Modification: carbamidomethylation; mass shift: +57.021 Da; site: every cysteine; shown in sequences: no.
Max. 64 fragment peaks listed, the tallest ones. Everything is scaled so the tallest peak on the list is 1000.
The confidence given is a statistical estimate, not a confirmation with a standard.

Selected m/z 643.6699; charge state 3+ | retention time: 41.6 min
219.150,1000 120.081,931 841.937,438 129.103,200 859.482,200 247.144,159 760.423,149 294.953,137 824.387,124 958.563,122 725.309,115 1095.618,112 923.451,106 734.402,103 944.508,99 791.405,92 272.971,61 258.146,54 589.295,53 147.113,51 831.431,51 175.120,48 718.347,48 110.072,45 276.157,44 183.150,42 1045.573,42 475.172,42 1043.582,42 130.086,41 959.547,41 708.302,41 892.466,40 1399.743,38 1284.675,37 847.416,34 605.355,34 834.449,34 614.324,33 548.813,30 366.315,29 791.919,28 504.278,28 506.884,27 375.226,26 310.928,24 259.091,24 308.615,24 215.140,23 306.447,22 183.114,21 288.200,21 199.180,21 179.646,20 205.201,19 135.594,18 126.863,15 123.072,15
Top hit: FVTDEELHVVKQEVEK
Confidence: confident, 99%
PTMs: none | Precursor error: -0.6 ppm | Bond coverage: 9 of 15
Peak annotations:
147.113 y1
276.157 y2
375.226 y3
760.423 y6
859.482 y7
958.563 y8
1095.618 y9
791.405 y13++
841.937 y14++
247.144 b2
129.103 y1-H2O
130.086 y1-NH3
258.146 y2-H2O
614.324 y5-H2O
219.150 a2
259.091 int(EE)
475.172 int(TDEE)
110.072 Imm-H
120.081 Imm-F

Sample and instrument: The specimen is from Homo sapiens. The sample was digested using trypsin. Fragment ions were generated by HCD.